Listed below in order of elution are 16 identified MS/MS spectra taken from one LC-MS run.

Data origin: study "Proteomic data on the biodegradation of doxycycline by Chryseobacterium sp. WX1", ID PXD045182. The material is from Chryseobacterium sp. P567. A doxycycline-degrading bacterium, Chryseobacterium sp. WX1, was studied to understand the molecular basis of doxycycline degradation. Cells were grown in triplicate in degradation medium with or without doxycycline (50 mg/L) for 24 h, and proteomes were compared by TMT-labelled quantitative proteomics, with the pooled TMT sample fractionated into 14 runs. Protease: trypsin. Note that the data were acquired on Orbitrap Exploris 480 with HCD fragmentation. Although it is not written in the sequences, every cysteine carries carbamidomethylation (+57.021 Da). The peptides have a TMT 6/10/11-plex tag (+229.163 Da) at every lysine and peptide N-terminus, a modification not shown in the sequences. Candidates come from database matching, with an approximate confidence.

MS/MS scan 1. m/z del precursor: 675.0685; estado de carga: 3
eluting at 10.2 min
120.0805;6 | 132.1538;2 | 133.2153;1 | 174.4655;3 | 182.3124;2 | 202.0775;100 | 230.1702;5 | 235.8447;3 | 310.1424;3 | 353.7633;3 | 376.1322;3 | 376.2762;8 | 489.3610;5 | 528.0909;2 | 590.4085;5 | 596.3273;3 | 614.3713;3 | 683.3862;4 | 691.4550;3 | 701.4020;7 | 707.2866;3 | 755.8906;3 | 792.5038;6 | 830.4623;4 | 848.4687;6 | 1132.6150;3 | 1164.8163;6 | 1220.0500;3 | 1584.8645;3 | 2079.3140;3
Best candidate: AALESFIGNVTTTLK
Reliability: 0.99
Formula: C86[13C]8H157N19[15N]2O27; Theoretical neutral mass: 2022.1767 Da; Matched intensity: 31%; Cleavages seen: 9 of 14
Assigned peaks: immonium F 120.0805; whole tag 230.1702; y1 376.2762; y2 489.3610; y3 590.4085; b4 614.3713; b5-H2O 683.3862; y4 691.4550; b5 701.4020; y5 792.5038; b6-H2O 830.4623; b6 848.4687; b9 1132.6150

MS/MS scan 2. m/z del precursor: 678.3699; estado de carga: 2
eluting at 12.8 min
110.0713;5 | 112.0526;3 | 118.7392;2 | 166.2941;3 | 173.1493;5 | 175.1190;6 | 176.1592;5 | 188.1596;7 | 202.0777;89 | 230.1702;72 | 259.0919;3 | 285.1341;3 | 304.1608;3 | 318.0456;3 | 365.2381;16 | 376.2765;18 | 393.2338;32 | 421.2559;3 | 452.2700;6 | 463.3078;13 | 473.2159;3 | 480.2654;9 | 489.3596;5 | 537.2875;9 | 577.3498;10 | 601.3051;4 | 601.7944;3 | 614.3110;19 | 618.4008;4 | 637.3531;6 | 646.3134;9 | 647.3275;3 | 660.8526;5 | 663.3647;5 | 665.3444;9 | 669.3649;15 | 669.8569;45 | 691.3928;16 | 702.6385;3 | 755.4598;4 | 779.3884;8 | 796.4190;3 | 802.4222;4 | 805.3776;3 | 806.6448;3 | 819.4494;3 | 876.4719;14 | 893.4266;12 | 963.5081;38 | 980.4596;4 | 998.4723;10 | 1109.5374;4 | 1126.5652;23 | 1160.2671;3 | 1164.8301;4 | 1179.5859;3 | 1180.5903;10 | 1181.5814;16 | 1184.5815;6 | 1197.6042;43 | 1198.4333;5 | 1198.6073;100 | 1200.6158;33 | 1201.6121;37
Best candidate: YSGQNNSK
Reliability: 0.99
Formula: C52[13C]8H96N14[15N]2O19; Theoretical neutral mass: 1354.7247 Da; Matched intensity: 41%; Cleavages seen: 7 of 7
Assigned peaks: whole tag 230.1702; a1 365.2381; y1 376.2765; b1 393.2338; a2 452.2700; y2 463.3078; b2 480.2654; b3 537.2875; y3 577.3498; a4 637.3531; b4 665.3444; p-H2O(2+) 669.3649; p-NH3(2+) 669.8569; y4 691.3928; b5 779.3884; y5-NH3 802.4222; y5 819.4494; y6 876.4719; b6 893.4266; y7 963.5081; b7 980.4596

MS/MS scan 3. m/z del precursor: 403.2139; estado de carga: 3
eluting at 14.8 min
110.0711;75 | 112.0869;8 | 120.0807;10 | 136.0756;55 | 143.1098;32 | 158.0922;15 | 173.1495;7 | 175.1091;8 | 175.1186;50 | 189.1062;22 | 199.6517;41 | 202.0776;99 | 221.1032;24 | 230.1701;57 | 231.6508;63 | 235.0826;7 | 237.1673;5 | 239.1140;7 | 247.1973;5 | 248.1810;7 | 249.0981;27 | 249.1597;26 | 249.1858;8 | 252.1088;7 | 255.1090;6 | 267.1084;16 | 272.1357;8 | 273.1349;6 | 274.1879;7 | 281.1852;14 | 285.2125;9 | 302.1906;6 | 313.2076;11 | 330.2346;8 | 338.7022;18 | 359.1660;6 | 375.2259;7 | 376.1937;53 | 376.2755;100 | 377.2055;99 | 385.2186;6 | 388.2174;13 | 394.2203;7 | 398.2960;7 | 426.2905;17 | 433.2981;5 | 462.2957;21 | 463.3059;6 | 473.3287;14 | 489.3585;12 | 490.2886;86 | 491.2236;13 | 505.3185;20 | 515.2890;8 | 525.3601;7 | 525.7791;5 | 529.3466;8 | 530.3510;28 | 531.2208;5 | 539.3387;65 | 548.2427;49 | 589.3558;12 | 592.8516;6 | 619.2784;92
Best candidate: M[+15.9949]IVAGDSNR
Reliability: 0.99
Formula: C46[13C]4H87N14[15N]O17S; Theoretical neutral mass: 1206.6230 Da; Matched intensity: 39%; Cleavages seen: 7 of 8
Assigned peaks: immonium R-NH3 112.0869; y1-NH3 158.0922; y1 175.1186; whole tag 230.1701; y2-NH3 272.1357; y3-NH3 359.1660; y3 376.1937; b1 377.2055; b2-CH4SO 426.2905; a2 462.2957; b2 490.2886; y4 491.2236; b3-CH4SO 525.3601; y5-NH3 531.2208; y5 548.2427; b3 589.3558; y6 619.2784

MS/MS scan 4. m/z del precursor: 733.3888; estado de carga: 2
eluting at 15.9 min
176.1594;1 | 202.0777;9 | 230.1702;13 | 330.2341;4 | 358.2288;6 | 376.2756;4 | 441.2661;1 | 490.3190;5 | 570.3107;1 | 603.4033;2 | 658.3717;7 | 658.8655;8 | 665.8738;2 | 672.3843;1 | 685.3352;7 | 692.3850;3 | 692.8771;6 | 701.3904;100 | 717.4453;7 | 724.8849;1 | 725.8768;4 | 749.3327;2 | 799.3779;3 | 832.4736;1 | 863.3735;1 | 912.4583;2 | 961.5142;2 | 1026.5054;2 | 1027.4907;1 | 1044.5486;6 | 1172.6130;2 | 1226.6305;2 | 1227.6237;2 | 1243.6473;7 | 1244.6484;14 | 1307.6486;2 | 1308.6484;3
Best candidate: QM[+15.9949]EDNINK
Reliability: 0.90
Formula: C55[13C]8H106N14[15N]2O21S; Theoretical neutral mass: 1464.7648 Da; Matched intensity: 69%; Cleavages seen: 7 of 7
Assigned peaks: whole tag 230.1702; a1 330.2341; b1 358.2288; y1 376.2756; b2-CH4SO 441.2661; y2 490.3190; b3-CH4SO 570.3107; y3 603.4033; b4-CH4SO 685.3352; p-CH4SO(2+) 701.3904; y4 717.4453; b4 749.3327; b5-CH4SO 799.3779; y5 832.4736; b5 863.3735; b6-CH4SO 912.4583; y6 961.5142; b7-CH4SO 1026.5054; y7-CH4SO 1044.5486

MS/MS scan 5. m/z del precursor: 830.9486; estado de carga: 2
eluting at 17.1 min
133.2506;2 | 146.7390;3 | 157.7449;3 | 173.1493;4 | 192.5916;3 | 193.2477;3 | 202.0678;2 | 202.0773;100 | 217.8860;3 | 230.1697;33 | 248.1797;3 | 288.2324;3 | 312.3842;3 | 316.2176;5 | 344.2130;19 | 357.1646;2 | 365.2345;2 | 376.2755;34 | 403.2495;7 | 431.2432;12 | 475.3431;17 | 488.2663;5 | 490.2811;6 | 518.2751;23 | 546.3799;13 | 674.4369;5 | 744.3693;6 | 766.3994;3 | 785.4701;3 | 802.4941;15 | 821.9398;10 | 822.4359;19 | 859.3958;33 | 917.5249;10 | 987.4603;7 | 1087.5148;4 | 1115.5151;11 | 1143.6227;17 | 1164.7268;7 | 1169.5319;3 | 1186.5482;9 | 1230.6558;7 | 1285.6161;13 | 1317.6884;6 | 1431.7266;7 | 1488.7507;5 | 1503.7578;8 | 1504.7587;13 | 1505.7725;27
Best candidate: NSSPEDQQAVK
Reliability: 0.99
Formula: C64[13C]8H119N17[15N]2O25; Theoretical neutral mass: 1659.8834 Da; Matched intensity: 63%; Cleavages seen: 9 of 10
Assigned peaks: whole tag 230.1697; a1 316.2176; b1 344.2130; y1 376.2755; a2 403.2495; b2 431.2432; y2 475.3431; a3 490.2811; b3 518.2751; y3 546.3799; y4 674.4369; b5 744.3693; y5-NH3 785.4701; y5 802.4941; p-H2O(2+) 821.9398; p-NH3(2+) 822.4359; b6 859.3958; y6 917.5249; b7 987.4603; a8 1087.5148; b8 1115.5151; y8 1143.6227; b9-NH3 1169.5319; b9 1186.5482; y9 1230.6558; b10 1285.6161; y10 1317.6884

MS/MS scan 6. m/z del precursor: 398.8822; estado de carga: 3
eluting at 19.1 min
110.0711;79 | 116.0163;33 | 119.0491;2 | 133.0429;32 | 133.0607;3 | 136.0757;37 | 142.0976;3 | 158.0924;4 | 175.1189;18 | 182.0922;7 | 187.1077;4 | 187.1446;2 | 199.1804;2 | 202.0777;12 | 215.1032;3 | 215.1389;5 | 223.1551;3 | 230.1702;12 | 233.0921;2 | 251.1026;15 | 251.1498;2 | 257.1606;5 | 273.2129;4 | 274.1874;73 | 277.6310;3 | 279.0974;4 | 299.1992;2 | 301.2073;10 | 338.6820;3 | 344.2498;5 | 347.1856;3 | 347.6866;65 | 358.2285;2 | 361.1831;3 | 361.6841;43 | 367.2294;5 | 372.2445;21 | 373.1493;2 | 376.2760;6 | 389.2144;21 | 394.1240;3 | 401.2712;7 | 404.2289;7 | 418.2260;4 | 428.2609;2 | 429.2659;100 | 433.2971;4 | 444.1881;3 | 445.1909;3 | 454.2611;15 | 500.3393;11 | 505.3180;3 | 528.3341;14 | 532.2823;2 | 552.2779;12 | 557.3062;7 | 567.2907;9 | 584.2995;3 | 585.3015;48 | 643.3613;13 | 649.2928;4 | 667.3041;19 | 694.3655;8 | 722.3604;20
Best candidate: AAGVDYDVR
Reliability: 0.99
Formula: C49[13C]4H84N13[15N]O17; Theoretical neutral mass: 1193.6243 Da; Matched intensity: 47%; Cleavages seen: 8 of 8
Assigned peaks: immonium Y 136.0757; y1-NH3 158.0924; y1 175.1189; int(VD-CO) 187.1077; int(VD) 215.1032; whole tag 230.1702; int(DY-CO) 251.1026; y2-NH3 257.1606; a1 273.2129; y2 274.1874; int(DY) 279.0974; b1 301.2073; a2 344.2498; b2 372.2445; y3 389.2144; int(DYD) 394.1240; a3 401.2712; b3 429.2659; a4 500.3393; b4 528.3341; y4 552.2779; b5 643.3613; y5-H2O 649.2928; y5 667.3041

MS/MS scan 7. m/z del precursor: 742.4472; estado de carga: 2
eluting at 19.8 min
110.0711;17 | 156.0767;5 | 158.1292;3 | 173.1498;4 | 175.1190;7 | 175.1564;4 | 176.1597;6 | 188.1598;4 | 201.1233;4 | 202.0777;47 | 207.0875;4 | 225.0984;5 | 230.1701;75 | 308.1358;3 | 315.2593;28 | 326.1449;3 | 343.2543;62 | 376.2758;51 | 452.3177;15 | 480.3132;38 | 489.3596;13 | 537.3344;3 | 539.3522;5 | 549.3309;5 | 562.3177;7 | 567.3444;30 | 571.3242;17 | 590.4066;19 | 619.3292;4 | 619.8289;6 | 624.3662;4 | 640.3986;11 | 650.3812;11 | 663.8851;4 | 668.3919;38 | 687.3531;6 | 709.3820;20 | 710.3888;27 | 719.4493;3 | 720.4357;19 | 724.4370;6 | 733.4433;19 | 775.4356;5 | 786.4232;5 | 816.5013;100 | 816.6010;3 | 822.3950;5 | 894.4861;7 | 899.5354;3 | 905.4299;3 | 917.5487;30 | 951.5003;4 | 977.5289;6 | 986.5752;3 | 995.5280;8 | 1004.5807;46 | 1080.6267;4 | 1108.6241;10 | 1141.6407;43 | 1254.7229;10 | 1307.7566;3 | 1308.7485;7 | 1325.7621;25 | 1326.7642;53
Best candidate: LHSTPETIK
Reliability: 0.99
Formula: C61[13C]8H116N14[15N]2O19; Theoretical neutral mass: 1482.8812 Da; Matched intensity: 71%; Cleavages seen: 8 of 8
Assigned peaks: immonium H 110.0711; int(HS-H2O) 207.0875; int(HS) 225.0984; whole tag 230.1701; int(HST-H2O) 308.1358; a1 315.2593; int(HST) 326.1449; b1 343.2543; y1 376.2758; a2 452.3177; b2 480.3132; y2 489.3596; a3 539.3522; b3-H2O 549.3309; y8-H2O(2+) 562.3177; b3 567.3444; y8(2+) 571.3242; y3 590.4066; a4 640.3986; b4-H2O 650.3812; b4 668.3919; y4 719.4493; p-H2O(2+) 733.4433; y5 816.5013; b6 894.4861; y6-H2O 899.5354; y6 917.5487; b7-H2O 977.5289; y7-H2O 986.5752; b7 995.5280; y7 1004.5807; a8 1080.6267; b8 1108.6241; y8 1141.6407

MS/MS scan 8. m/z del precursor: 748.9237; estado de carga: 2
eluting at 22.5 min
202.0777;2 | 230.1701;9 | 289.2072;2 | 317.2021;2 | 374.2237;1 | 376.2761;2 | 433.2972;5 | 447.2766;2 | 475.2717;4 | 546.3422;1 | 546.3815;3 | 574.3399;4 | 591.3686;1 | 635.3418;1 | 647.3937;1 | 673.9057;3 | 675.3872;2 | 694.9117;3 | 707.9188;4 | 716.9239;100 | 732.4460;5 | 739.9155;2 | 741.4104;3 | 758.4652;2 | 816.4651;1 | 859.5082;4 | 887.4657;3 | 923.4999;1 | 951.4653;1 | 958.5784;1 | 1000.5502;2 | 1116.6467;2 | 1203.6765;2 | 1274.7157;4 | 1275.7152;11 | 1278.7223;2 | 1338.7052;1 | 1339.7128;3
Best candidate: SGTVTM[+15.9949]EIGK
Reliability: 0.90
Formula: C58[13C]8H115N13[15N]2O21S; Theoretical neutral mass: 1495.8322 Da; Matched intensity: 77%; Cleavages seen: 8 of 9
Assigned peaks: whole tag 230.1701; a1 289.2072; b1 317.2021; b2 374.2237; y1 376.2761; y2 433.2972; a3 447.2766; b3 475.2717; a4 546.3422; y3 546.3815; b4 574.3399; a5 647.3937; b5 675.3872; p-CH4SO(2+) 716.9239; p-H2O(2+) 739.9155; y5-CH4SO 758.4652; y6-CH4SO 859.5082; b7-CH4SO 887.4657; y6 923.4999; b7 951.4653; y7-CH4SO 958.5784; b8-CH4SO 1000.5502; y9-CH4SO 1116.6467

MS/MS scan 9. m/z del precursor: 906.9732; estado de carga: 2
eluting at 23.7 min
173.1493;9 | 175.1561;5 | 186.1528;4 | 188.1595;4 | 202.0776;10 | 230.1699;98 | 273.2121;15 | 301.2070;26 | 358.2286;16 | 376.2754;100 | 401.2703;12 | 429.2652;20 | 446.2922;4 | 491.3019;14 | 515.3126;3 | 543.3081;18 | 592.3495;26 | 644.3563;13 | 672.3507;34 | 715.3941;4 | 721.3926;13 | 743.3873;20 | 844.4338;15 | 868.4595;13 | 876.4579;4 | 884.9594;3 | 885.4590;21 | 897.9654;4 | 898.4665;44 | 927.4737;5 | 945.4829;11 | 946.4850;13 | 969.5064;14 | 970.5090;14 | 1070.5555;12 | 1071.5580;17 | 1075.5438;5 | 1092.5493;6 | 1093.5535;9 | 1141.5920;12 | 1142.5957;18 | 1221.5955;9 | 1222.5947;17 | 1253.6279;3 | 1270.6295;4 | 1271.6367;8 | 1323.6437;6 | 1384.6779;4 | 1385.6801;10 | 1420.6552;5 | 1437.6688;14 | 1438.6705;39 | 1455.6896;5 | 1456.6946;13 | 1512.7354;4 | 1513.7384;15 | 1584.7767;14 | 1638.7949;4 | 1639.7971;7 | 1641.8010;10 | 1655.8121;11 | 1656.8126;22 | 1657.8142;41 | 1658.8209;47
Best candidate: AGANEATTFETDK
Reliability: 0.99
Formula: C72[13C]8H127N17[15N]2O28; Theoretical neutral mass: 1811.9307 Da; Matched intensity: 62%; Cleavages seen: 12 of 12
Assigned peaks: whole tag 230.1699; a1 273.2121; b1 301.2070; b2 358.2286; y1 376.2754; a3 401.2703; b3 429.2652; y2 491.3019; a4 515.3126; b4 543.3081; y3 592.3495; a5 644.3563; b5 672.3507; a6 715.3941; y4 721.3926; b6 743.3873; b7 844.4338; y5 868.4595; p-H2O(2+) 897.9654; p-NH3(2+) 898.4665; b8-H2O 927.4737; b8 945.4829; b8 isotope 946.4850; y6 969.5064; y6 isotope 970.5090; y7 1070.5555; b9 1092.5493; y8 1141.5920; b10 1221.5955; y9 1270.6295; y10 1384.6779; b12 1437.6688; y12 1512.7354

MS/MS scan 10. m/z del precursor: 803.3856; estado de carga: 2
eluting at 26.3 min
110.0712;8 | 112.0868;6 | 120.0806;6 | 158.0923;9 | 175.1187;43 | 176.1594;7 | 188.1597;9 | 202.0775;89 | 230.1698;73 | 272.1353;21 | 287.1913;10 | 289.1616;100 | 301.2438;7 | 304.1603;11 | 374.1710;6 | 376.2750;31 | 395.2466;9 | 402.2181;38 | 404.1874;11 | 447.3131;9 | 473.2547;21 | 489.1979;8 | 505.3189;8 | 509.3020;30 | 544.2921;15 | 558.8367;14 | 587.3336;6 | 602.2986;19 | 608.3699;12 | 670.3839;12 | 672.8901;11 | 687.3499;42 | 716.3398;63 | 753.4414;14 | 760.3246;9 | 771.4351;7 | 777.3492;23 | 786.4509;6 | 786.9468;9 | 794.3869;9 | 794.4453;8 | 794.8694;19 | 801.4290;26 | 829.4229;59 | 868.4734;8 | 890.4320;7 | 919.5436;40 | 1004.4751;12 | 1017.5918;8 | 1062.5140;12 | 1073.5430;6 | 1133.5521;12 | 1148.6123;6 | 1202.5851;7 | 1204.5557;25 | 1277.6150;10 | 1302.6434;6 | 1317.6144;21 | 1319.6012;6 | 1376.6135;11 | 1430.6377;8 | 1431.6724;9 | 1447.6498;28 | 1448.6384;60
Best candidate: GDAENLPFEDNR
Reliability: 0.99
Formula: C65[13C]4H105N18[15N]O25; Theoretical neutral mass: 1604.7634 Da; Matched intensity: 52%; Cleavages seen: 10 of 11
Assigned peaks: immonium R-NH3 112.0868; immonium F 120.0806; y1-NH3 158.0923; y1 175.1187; whole tag 230.1698; y2-NH3 272.1353; b1 287.1913; y2 289.1616; int(PFE) 374.1710; b2 402.2181; y3 404.1874; b3 473.2547; int(PFED) 489.1979; b4 602.2986; b5 716.3398; y6-NH3 760.3246; y6 777.3492; p-H2O(2+) 794.3869; p-NH3(2+) 794.8694; a6 801.4290; b6 829.4229; y7 890.4320; y8 1004.4751; b8 1073.5430; b9 1202.5851; y10 1204.5557; b10 1317.6144

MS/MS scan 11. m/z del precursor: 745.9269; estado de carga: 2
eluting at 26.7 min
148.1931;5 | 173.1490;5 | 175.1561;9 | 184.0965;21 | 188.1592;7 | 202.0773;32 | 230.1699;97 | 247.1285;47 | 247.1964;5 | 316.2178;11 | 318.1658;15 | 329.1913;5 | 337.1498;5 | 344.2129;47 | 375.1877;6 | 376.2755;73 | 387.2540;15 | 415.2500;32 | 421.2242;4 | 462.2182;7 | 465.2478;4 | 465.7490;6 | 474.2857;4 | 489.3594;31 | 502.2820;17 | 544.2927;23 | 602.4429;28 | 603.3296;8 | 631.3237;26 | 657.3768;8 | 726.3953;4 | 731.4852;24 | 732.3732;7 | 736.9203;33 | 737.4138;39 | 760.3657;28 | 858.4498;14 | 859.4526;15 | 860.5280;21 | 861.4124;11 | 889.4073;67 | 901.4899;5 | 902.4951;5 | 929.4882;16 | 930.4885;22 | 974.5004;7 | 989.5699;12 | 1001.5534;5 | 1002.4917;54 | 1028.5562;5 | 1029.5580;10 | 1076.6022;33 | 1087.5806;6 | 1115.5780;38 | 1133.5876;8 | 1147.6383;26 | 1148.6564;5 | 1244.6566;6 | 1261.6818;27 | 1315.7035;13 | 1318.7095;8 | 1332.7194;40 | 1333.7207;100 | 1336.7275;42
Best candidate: NASEEELLK
Reliability: 0.99
Formula: C59[13C]8H113N13[15N]2O22; Theoretical neutral mass: 1489.8394 Da; Matched intensity: 59%; Cleavages seen: 8 of 8
Assigned peaks: whole tag 230.1699; a1 316.2178; b1 344.2129; y1 376.2755; a2 387.2540; b2 415.2500; a3 474.2857; y2 489.3594; b3 502.2820; y3 602.4429; a4 603.3296; b4 631.3237; y4 731.4852; a5 732.3732; p-H2O(2+) 736.9203; p-NH3(2+) 737.4138; b5 760.3657; y5 860.5280; a6 861.4124; b6 889.4073; a7 974.5004; y6 989.5699; b7 1002.4917; y7 1076.6022; a8 1087.5806; b8 1115.5780; y8 1147.6383

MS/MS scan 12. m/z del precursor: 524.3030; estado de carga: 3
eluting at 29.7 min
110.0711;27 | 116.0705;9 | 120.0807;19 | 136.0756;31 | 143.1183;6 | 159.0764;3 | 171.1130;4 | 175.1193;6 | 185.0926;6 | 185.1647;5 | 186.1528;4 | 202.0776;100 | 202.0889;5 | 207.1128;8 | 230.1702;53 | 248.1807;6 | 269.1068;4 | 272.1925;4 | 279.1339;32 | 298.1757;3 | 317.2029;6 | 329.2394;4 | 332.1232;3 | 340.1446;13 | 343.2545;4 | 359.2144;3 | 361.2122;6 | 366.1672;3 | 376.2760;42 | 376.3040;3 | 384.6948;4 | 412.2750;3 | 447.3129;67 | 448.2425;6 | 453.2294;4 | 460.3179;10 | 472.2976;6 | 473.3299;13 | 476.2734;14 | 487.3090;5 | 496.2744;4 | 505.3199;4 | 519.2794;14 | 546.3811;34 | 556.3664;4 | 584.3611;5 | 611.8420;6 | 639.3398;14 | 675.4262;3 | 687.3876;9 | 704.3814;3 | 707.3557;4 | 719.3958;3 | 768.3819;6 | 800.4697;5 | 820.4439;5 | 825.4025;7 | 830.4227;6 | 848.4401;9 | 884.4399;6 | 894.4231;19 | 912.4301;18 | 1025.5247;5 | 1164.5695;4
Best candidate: VM[+15.9949]YEGSLVAK
Reliability: 0.99
Formula: C65[13C]8H121N13[15N]2O20S; Theoretical neutral mass: 1569.8842 Da; Matched intensity: 45%; Cleavages seen: 9 of 9
Assigned peaks: immonium Y 136.0756; whole tag 230.1702; b1 329.2394; y1 376.2760; b2-CH4SO 412.2750; y2 447.3129; b2 476.2734; y3 546.3811; b3 639.3398; b4-CH4SO 704.3814; b4 768.3819; b5 825.4025; b6-CH4SO 848.4401; a6 884.4399; b6-H2O 894.4231; b6 912.4301; b7 1025.5247

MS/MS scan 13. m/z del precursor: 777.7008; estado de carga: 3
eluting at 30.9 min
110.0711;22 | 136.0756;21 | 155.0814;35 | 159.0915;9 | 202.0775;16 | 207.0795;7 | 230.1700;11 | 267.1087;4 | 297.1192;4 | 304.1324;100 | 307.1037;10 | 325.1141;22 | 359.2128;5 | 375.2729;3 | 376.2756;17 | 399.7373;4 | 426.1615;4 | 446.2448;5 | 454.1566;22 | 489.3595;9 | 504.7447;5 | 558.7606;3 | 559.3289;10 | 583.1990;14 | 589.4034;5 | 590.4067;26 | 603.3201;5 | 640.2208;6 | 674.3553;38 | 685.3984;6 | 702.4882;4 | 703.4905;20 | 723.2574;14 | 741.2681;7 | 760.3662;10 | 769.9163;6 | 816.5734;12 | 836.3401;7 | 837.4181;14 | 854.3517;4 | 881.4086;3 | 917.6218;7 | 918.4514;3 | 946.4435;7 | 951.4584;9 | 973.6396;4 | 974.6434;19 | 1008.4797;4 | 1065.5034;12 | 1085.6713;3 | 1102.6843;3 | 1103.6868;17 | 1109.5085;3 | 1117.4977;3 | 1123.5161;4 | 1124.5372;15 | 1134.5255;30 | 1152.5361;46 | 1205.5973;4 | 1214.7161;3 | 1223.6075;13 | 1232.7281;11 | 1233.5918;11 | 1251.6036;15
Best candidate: ETENGWYVNQYDNLSNR
Reliability: 0.90
Formula: C98[13C]4H148N27[15N]O35; Theoretical neutral mass: 2330.0766 Da; Matched intensity: 10%; Cleavages seen: 7 of 16
Assigned peaks: immonium Y 136.0756; immonium W 159.0915; whole tag 230.1700; b1 359.2128; y5 603.3201; b5 760.3662; y7 881.4086; a6 918.4514; b6 946.4435; b7 1109.5085; y9 1123.5161

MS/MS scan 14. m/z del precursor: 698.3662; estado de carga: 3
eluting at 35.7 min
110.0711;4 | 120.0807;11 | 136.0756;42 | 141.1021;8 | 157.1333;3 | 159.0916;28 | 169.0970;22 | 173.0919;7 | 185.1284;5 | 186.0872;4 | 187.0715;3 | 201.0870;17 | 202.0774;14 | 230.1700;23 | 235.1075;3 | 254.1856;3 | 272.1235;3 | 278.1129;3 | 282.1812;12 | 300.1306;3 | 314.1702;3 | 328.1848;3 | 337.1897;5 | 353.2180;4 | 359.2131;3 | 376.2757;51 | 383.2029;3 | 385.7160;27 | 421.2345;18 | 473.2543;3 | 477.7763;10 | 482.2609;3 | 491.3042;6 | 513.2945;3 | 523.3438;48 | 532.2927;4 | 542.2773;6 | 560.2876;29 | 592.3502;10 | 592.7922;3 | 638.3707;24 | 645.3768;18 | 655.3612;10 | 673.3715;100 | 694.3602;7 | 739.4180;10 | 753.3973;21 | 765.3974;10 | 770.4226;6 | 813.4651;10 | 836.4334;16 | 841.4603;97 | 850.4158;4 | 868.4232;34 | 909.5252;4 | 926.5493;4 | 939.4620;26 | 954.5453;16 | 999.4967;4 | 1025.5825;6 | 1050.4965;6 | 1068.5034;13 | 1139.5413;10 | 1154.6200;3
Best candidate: EGGSLPALAEADDDFK
Reliability: 0.99
Formula: C86[13C]8H147N19[15N]2O32; Theoretical neutral mass: 2092.0730 Da; Matched intensity: 74%; Cleavages seen: 14 of 15
Assigned peaks: immonium F 120.0807; int(PA-CO) 141.1021; int(AL-CO) 157.1333; int(PA) 169.0970; int(AE-CO) 173.0919; int(AL) 185.1284; int(AD) 187.0715; int(AE) 201.0870; whole tag 230.1700; int(AEA) 272.1235; int(LPA) 282.1812; int(LAE) 314.1702; int(PALA) 353.2180; b1 359.2131; y1 376.2757; b3 473.2543; int(PALAE) 482.2609; y2 523.3438; a4 532.2927; b4-H2O 542.2773; b4 560.2876; y3 638.3707; a5 645.3768; b5-H2O 655.3612; b5 673.3715; y4 753.3973; b6 770.4226; a7 813.4651; b7 841.4603; y5-H2O 850.4158; y5 868.4232; a8 926.5493; y6 939.4620; b8 954.5453; b9 1025.5825; y7-H2O 1050.4965; y7 1068.5034; y8 1139.5413; b10 1154.6200

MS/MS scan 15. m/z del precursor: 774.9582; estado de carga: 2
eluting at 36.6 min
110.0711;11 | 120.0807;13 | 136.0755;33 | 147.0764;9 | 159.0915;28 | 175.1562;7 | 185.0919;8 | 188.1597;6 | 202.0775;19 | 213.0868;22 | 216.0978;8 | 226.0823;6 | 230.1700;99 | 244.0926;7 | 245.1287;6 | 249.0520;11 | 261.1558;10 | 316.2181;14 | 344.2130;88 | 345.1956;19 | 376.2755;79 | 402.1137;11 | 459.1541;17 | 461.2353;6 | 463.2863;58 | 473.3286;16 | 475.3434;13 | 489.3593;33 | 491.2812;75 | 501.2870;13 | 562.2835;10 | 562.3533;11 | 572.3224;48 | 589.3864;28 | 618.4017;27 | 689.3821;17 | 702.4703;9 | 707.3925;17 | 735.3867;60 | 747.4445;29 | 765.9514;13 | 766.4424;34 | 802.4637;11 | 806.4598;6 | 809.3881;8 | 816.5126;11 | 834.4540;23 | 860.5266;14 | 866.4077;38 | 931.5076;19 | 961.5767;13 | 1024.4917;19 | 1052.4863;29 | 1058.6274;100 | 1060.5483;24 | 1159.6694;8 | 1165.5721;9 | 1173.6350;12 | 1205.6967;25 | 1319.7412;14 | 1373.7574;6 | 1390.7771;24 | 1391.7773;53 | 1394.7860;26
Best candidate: NFPTIEELK
Reliability: 0.99
Formula: C66[13C]8H119N13[15N]2O20; Theoretical neutral mass: 1547.8965 Da; Matched intensity: 52%; Cleavages seen: 8 of 8
Assigned peaks: immonium F 120.0807; whole tag 230.1700; int(FP) 245.1287; a1 316.2181; b1 344.2130; y1 376.2755; a2 463.2863; y2 489.3593; b2 491.2812; y3 618.4017; b4 689.3821; y4 747.4445; p-H2O(2+) 765.9514; p-NH3(2+) 766.4424; b5 802.4637; y5 860.5266; b6 931.5076; y6 961.5767; y7 1058.6274; b7 1060.5483; b8 1173.6350; y8 1205.6967
Further peaks fit a co-eluting peptide: FDESTGWITNQNINVK [z=3] - y2 475.3434; y3 589.3864; y4 702.4703; b5 809.3881; y5 816.5126; b6 866.4077; b7 1052.4863; y8 1159.6694; b8 1165.5721

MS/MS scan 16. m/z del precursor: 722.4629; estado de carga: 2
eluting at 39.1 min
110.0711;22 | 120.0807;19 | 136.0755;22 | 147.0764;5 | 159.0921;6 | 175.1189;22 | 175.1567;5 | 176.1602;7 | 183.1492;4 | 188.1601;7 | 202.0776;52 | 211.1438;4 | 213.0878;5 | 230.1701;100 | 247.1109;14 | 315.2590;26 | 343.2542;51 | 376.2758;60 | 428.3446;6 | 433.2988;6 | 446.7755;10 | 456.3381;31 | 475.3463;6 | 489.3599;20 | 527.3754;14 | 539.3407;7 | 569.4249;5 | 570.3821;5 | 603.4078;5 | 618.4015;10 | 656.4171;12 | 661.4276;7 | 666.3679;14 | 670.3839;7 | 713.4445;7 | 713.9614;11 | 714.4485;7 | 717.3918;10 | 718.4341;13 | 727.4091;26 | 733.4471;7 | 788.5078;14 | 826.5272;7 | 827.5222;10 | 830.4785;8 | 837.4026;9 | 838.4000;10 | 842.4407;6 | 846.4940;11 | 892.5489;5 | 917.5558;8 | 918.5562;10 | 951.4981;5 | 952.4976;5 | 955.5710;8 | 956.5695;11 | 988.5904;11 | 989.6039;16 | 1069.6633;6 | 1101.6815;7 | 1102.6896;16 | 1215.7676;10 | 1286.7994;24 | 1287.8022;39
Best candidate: LLAEGIELK
Reliability: 0.99
Formula: C61[13C]8H120N12[15N]2O18; Theoretical neutral mass: 1442.9114 Da; Matched intensity: 42%; Cleavages seen: 8 of 8
Assigned peaks: whole tag 230.1701; a1 315.2590; b1 343.2542; y1 376.2758; a2 428.3446; b2 456.3381; y2 489.3599; b3 527.3754; y3 618.4015; b4 656.4171; b5 713.4445; y5 788.5078; b6 826.5272; y6 917.5558; b7 955.5710; y7 988.5904; y8 1101.6815